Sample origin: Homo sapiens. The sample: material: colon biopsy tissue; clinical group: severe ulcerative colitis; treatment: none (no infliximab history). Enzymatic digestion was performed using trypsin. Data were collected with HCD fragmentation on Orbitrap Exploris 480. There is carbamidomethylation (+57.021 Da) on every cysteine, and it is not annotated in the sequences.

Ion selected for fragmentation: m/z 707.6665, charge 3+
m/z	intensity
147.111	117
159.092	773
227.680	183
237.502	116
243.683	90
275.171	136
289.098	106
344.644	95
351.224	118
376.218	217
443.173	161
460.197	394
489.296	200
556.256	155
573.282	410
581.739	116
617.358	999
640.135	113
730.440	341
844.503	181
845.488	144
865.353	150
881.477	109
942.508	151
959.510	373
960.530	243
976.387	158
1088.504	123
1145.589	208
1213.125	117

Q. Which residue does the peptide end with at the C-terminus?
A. It is lysine (K).

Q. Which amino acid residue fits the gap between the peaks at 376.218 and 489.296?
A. Delta = 113.078; match: leucine or isoleucine (L/I) (residue mass 113.084).

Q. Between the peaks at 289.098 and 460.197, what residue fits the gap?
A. The gap amounts to 171.099; the matching residue is lysine (K) with carbamylation at residue mass 171.101.

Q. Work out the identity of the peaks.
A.
147.111  y1
159.092  imm. W
275.171  y2
289.098  b2
376.218  y3
443.173  b3-NH3
460.197  b3
489.296  y4
556.256  b4-NH3
573.282  b4
581.739  b8^2
617.358  y6
730.440  y7
844.503  y8
942.508  y9-NH3
959.510  y9
976.387  b7
1145.589  y10

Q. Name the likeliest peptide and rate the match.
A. {"CQK[Carbamyl]ICDQWDNLGALTQK": 0.85, "something unlisted": 0.15}